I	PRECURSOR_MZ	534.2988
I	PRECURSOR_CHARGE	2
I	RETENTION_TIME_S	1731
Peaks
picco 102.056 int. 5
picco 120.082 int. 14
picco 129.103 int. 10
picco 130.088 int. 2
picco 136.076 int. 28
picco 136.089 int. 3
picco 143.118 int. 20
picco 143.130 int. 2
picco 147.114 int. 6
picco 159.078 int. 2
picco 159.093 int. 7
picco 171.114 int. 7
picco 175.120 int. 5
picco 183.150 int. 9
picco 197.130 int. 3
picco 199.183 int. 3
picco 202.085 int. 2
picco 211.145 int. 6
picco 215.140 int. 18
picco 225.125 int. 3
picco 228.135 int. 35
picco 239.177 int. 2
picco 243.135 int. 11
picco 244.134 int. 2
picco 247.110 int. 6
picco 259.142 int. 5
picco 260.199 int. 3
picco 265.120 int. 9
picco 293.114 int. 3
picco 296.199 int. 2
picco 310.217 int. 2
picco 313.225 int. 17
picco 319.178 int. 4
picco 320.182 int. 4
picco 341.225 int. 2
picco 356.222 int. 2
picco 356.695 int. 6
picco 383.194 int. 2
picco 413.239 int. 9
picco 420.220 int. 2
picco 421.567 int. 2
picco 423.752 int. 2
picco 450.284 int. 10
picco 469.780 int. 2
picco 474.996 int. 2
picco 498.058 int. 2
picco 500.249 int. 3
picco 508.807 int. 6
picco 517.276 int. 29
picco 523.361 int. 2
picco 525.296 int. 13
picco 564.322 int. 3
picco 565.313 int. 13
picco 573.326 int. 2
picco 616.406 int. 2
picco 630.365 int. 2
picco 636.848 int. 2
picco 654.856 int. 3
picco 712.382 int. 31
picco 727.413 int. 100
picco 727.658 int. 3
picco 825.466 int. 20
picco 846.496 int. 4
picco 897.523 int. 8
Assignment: ELIFDKFR
Probability: 99%
Formula: C51H78N12O13
Explained intensity: 29%
Source protein: histidine kinase (C3Y92_14170, A0A4P6HMN0)
Residues: 626-633
Precursor neutral mass: 1066.583 Da
Residues the ladder does not order: K6-F7
Identified fragments: 102.06 a1, 120.08 imm F, 175.12 y1, 215.14 a2, 225.13 b2-H2O, 243.14 b2, 356.22 b3, 356.70 y5 2+, 413.24 y6 2+, 450.28 y3, 469.78 y7 2+, 525.30 prec-H2O 2+, 565.31 y4, 712.38 y5, 825.47 y6

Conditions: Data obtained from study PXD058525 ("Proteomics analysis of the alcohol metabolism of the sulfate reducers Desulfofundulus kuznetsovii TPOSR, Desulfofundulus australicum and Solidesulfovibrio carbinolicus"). Sample conditions: material: cells; genotype: wild type; treatment: electron donor: methanol; dose: 20 mM; medium: sulfate basal medium with cobalt and vitamin B12; time: mid-exponential phase. Proteins were proteolysed with trypsin. Recorded with HCD fragmentation (instrument: Orbitrap Exploris 480).